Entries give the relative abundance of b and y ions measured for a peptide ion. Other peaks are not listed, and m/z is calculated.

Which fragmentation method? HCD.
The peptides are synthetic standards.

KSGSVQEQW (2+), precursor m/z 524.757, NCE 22
205.097	73	y1
216.134	2	b2
273.156	2	b3
294.161	2	b6^2
333.156	13	y2
358.682	9	b7^2
360.188	3	b4
422.712	16	b8^2
459.256	22	b5
462.198	8	y3
587.315	34	b6
590.257	8	y4
689.325	2	y5
716.357	31	b7
776.357	1	y6
833.379	1	y7
844.416	100	b8
920.411	1	y8

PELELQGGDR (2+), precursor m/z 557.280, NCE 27
175.119	10	y1
227.103	100	b2
290.146	1	y2
340.187	33	b3
347.167	4	y3
404.189	36	y4
444.233	6	y8^2
469.229	29	b4
508.754	1	y9^2
532.247	42	y5
582.313	12	b5
645.331	43	y6
710.372	7	b6
774.374	47	y7
887.458	91	y8
939.442	3	b9
1016.501	30	y9

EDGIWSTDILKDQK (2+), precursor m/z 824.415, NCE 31
147.113	12	y1
245.077	10	b2
275.171	33	y2
302.098	100	b3
390.198	33	y3
415.182	35	b4
480.772	3	y8^2
518.293	41	y4
524.288	5	y9^2
601.262	17	b5
617.327	43	y10^2
631.377	32	y5
673.869	6	y11^2
688.294	5	b6
702.380	24	y12^2
744.461	24	y6
759.894	5	y13^2
789.341	1	b7
859.488	21	y7
904.368	5	b8
960.536	40	y8
1017.452	3	b9
1047.568	92	y9
1233.647	97	y10
1258.631	1	b11
1346.731	2	y11
1373.658	14	b12
1403.753	3	y12
1501.717	2	b13
1518.780	1	y13

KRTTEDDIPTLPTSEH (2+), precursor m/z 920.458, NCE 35
156.077	100	y1
285.119	12	y2
285.203	3	b2
372.151	26	y3
473.199	8	y4
480.243	4	b8^2
528.770	2	b9^2
570.252	84	y5
579.293	7	b10^2
616.341	5	b5
635.836	3	b11^2
683.336	7	y6
731.368	21	b6
784.384	2	y7
846.395	78	b7
881.436	16	y8
959.479	28	b8
994.520	4	y9
1056.532	4	b9
1157.580	7	b10
1270.664	22	b11

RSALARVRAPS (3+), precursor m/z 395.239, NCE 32
106.050	4	y1
203.103	63	y2
244.140	4	b2
274.140	10	y3
315.178	72	b3
328.204	30	b6^2
343.209	4	y6^2
377.738	8	b7^2
378.727	4	y7^2
428.262	60	b4
430.241	22	y4
435.269	19	y8^2
455.788	6	b8^2
470.788	36	y9^2
491.307	3	b9^2
499.299	21	b5
514.304	100	y10^2
529.309	51	y5
539.833	2	b10^2
754.468	2	b7